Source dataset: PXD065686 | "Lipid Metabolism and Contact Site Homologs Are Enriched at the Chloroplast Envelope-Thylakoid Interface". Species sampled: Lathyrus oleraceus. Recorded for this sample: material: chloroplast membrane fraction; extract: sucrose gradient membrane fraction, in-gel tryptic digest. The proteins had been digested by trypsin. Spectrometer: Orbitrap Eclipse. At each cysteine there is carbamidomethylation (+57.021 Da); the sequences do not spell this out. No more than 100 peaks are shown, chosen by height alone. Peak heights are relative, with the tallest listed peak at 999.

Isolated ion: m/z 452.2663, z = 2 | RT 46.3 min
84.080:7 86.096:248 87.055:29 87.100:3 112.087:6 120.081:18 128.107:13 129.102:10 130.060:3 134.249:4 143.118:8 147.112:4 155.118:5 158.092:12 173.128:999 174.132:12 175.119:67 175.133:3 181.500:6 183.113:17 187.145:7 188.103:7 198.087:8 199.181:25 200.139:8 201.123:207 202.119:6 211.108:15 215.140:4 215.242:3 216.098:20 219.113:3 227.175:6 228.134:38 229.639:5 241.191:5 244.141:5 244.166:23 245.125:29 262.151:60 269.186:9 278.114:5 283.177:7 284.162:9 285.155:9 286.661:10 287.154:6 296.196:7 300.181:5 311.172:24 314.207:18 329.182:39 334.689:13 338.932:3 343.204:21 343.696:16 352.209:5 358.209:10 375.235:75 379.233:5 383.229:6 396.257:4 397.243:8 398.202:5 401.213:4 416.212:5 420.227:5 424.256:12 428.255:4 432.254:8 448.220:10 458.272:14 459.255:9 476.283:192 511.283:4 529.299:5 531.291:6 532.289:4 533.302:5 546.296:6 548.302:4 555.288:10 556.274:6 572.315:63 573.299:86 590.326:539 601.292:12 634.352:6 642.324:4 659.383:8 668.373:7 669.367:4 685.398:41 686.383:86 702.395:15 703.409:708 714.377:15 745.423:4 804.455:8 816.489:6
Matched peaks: 175.119 -> y1, 262.151 -> y2, 375.235 -> y3, 476.283 -> y4, 590.326 -> y5, 703.409 -> y6, 352.209 -> y6++, 816.489 -> y7, 201.123 -> b2, 314.207 -> b3, 428.255 -> b4, 529.299 -> b5, 158.092 -> y1-NH3, 244.141 -> y2-H2O, 245.125 -> y2-NH3, 358.209 -> y3-NH3, 458.272 -> y4-H2O, 459.255 -> y4-NH3, 229.639 -> y4-H2O++, 572.315 -> y5-H2O, 573.299 -> y5-NH3, 286.661 -> y5-H2O++, 287.154 -> y5-NH3++, 685.398 -> y6-H2O, 686.383 -> y6-NH3, 343.204 -> y6-H2O++, 343.696 -> y6-NH3++, 183.113 -> b2-H2O, 296.196 -> b3-H2O, 511.283 -> b5-H2O, 173.128 -> a2, 187.145 -> int TI-CO, 188.103 -> int NT-CO, 198.087 -> int NT-H2O, 199.181 -> int LL-CO, 200.139 -> int LN-CO, 215.140 -> int TI, 216.098 -> int NT, 227.175 -> int LL, 228.134 -> int LN, 311.172 -> int LNT-H2O, 329.182 -> int LNT, 416.212 -> int NTIS, 86.096 -> imm L/I, 87.055 -> imm N, 112.087 -> imm R-NH3, 87.100 -> imm L/I M+1, 174.132 -> a2 M+1, 175.133 -> a2 M+2
Best match: SLLNTISR - confident
Modifications: none
Calculated mass: 902.5185 Da
Precursor mass error: -0.5 ppm
Explained intensity: 91%
Bonds covered: 7 of 7
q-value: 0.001
Taxon: Pisum sativum
Stretches of unproven order: none